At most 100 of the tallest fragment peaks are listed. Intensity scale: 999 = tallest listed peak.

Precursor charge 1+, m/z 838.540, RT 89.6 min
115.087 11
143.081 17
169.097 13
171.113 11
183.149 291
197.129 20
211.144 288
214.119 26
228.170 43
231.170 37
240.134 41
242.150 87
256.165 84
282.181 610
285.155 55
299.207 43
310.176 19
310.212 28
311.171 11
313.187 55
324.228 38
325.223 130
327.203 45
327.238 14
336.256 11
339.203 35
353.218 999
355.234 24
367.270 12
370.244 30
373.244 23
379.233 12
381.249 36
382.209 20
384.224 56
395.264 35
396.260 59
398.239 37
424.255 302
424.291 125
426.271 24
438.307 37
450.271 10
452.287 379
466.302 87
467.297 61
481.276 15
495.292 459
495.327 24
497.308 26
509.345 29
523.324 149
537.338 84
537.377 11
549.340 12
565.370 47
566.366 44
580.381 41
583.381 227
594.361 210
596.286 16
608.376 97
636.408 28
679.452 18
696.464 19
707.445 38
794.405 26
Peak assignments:
ion	m/z
y_3	373.244
y_5	583.381
y_6	696.464
b_2	143.081
b_3	256.165
b_4	353.218
b_5	466.302
b_6	594.361
b_7	707.445
y_3-H2O	355.234
a_2	115.087
a_3	228.170
a_4	325.223
a_5	438.307
a_6	566.366
a_7	679.452
internal ALP	282.181
internal LPL	324.228
internal PLQ	339.203
internal ALPL	395.264
internal LPLQ	452.287
Proposed peptide: AALPLQLL
Estimated confidence: 0.60
Could also be: AAIPIAAVL (0.30)
More than one sequence is compatible with the scan.
Observed mass: 837.533 Da

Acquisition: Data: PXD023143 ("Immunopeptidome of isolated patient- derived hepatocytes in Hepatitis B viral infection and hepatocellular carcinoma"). Species of origin: Homo sapiens. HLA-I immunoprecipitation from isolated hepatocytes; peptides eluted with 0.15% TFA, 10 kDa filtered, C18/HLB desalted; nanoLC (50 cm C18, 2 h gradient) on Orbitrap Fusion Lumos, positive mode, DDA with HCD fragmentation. The sample: extract: HLA-I bound peptides (immunoprecipitation). Proteolytic digestion was not part of the sample preparation. Peptides were fragmented with HCD and the spectra were recorded on Orbitrap Fusion Lumos.